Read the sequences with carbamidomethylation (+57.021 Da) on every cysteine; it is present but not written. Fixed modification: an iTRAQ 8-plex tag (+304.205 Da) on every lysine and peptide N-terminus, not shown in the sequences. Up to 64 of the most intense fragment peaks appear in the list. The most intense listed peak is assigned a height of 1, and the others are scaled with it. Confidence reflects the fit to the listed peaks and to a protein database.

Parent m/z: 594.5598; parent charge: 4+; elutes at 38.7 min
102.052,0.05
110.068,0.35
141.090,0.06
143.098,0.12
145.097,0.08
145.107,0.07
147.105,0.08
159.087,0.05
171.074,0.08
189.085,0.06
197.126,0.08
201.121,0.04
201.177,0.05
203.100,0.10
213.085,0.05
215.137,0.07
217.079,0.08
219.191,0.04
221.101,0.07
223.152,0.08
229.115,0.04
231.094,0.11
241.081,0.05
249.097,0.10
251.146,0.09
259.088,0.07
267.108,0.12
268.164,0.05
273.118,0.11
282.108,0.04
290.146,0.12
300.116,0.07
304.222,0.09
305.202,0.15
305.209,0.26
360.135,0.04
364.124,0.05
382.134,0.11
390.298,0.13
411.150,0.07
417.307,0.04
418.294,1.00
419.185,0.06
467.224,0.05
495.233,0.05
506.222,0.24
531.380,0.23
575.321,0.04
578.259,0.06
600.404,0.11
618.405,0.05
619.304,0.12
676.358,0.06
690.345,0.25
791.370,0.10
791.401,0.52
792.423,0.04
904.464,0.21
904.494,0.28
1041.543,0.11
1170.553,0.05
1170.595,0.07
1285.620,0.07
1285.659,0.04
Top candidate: ILSTEEIDEHLTAISERD (almost certain, 99%)
Molecular formula: C94[13C]7H167N26[15N]O38
Monoisotopic mass: 2374.2171 Da
Precursor error: -2.9 ppm
Taxon: Arachis hypogaea
Annotation:
215.137,int LT
249.097,int EH-H2O
267.108,int EH
273.118,y2-NH3
290.146,y2
364.124,int DEH-H2O
382.134,int DEH
390.298,a1
418.294,b1
419.185,y3
506.222,y4
531.380,b2
600.404,b3-H2O
618.405,b3
619.304,y5
690.345,y6
791.401,y7
904.464,y8
1041.543,y9
1170.595,y10
1285.620,y11

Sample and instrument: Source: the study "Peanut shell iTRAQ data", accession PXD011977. Taxonomy: Arachis hypogaea. Conditions of this sample: run type: fraction series; material: shell; extract: high-pH reversed-phase peptide fraction; itraq channels: mixed treatment conditions. Protein digestion was performed with trypsin. Instrument for these spectra: TripleTOF 5600.